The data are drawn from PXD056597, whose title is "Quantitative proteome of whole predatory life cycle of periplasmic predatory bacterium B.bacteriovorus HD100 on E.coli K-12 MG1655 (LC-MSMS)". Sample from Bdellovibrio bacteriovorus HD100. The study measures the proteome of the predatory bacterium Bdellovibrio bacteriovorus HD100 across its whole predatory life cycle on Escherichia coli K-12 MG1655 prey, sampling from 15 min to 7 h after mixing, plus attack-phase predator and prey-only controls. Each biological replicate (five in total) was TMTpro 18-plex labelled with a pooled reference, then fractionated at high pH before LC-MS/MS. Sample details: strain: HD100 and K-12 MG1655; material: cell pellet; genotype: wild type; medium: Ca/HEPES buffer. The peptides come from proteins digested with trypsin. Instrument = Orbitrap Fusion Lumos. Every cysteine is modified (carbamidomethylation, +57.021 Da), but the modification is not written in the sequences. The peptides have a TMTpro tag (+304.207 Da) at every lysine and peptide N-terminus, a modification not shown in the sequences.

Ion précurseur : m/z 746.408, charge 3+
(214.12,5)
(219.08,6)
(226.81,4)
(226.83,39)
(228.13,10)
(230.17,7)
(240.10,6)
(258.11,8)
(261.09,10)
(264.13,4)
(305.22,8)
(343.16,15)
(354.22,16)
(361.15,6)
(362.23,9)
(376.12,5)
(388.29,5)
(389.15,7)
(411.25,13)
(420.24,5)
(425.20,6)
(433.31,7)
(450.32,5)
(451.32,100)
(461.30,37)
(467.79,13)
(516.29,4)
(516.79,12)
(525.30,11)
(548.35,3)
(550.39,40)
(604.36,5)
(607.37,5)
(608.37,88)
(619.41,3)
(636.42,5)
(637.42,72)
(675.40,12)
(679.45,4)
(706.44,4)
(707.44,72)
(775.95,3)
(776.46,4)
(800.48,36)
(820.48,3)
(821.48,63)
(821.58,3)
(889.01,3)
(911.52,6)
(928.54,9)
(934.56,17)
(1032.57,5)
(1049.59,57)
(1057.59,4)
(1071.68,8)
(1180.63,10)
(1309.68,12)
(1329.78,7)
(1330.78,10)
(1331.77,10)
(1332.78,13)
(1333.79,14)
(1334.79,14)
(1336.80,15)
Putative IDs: {"GVFVNLDMEQYSVK": "99%"}
Calculated mass: 2236.2059 Da
Intensity explained: 71%
Taxon: Bdellovibrio bacteriovorus
Stretches of unproven order: none
Interpreted peaks: VN internal = 214.12; NL internal = 228.13; EQ-H2O internal = 240.10; EQ internal = 258.11; ME internal = 261.09; whole tag = 305.22; NLD internal = 343.16; b1 = 362.23; DME internal = 376.12; MEQ internal = 389.15; a2 = 433.31; y1 = 451.32; b2 = 461.30; y2 = 550.39; b3 = 608.37; y3-H2O = 619.41; y3 = 637.42; a4 = 679.45; b4 = 707.44; y4 = 800.48; b5 = 821.48; y5-NH3 = 911.52; y5 = 928.54; b6 = 934.56; b7-NH3 = 1032.57; b7 = 1049.59; y6 = 1057.59; b8 = 1180.63; b9 = 1309.68